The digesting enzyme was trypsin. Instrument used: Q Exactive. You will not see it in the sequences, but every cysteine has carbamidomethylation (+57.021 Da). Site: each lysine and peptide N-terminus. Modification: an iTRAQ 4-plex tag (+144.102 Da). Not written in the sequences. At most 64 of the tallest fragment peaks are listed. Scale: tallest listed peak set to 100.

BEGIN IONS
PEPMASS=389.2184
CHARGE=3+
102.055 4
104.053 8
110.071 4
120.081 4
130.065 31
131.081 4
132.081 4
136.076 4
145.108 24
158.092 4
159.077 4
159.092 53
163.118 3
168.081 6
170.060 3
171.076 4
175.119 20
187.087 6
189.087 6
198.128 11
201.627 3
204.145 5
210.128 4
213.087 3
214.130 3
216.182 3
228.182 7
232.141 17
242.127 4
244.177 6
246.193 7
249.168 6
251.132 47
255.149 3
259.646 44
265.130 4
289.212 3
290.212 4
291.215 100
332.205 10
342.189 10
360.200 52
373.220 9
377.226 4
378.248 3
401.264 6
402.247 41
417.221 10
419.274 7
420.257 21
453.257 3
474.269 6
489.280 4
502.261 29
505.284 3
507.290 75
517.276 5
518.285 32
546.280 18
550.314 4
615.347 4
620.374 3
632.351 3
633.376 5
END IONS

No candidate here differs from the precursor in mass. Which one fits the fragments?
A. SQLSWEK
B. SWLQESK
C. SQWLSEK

Selected: C, SQWLSEK. The b and y ion matches total 4 for A, 4 for B and 7 for C.

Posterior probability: 99%
Matched peaks: imm(E) 102.055, whole tag 145.108, imm(W) 159.092, y2-H2O++ 201.627, a1+ 204.145, b1+ 232.141, y1+ 291.215, a2+ 332.205, b2-H2O+ 342.189, b2+ 360.200, y2-H2O+ 402.247, y2+ 420.257, y3-H2O+ 489.280, y3+ 507.290, a3+ 518.285, b3+ 546.280, y4+ 620.374